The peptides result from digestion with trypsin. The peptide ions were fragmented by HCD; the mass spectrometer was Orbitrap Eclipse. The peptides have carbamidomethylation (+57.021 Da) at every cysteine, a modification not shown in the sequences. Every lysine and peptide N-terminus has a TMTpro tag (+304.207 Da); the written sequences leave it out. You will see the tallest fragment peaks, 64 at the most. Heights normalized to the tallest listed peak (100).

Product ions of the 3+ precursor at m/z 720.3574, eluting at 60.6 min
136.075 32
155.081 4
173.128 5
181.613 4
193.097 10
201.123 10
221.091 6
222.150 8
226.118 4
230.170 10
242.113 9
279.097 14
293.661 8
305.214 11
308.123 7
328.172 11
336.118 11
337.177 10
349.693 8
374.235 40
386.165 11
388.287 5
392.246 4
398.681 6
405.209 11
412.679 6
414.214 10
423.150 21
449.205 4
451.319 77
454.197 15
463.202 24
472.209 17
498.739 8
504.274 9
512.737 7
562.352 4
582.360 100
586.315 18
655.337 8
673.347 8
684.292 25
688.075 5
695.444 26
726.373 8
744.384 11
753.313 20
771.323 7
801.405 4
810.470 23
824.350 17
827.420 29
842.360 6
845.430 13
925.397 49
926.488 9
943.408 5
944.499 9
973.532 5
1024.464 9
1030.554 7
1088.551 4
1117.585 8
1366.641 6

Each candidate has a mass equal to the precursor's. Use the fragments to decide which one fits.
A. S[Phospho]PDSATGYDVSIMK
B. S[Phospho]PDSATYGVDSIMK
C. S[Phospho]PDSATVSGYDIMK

Select C (S[Phospho]PDSATVSGYDIMK). Matched fragment ions of the b and y series: 8 for A, 8 for B and 12 for C.

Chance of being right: 99%
Fragment annotation:
451.319	y1
582.360	y2
695.444	y3
810.470	y4
973.532	y5
1030.554	y6
1117.585	y7
472.209	b1
684.292	b3
771.323	b4
842.360	b5
943.408	b6
586.315	b3-H3PO4
673.347	b4-H3PO4
753.313	b4-H2O
744.384	b5-H3PO4
824.350	b5-H2O
845.430	b6-H3PO4
925.397	b6-H2O
944.499	b7-H3PO4
1024.464	b7-H2O
1088.551	b9-H3PO4
1366.641	b11-H3PO4
173.128	int TV-CO
193.097	int GY-CO
201.123	int TV
221.091	int GY
279.097	int YD
308.123	int SGY
336.118	int GYD
423.150	int SGYD
449.205	int GYDI
136.075	immonium Y
305.214	whole tag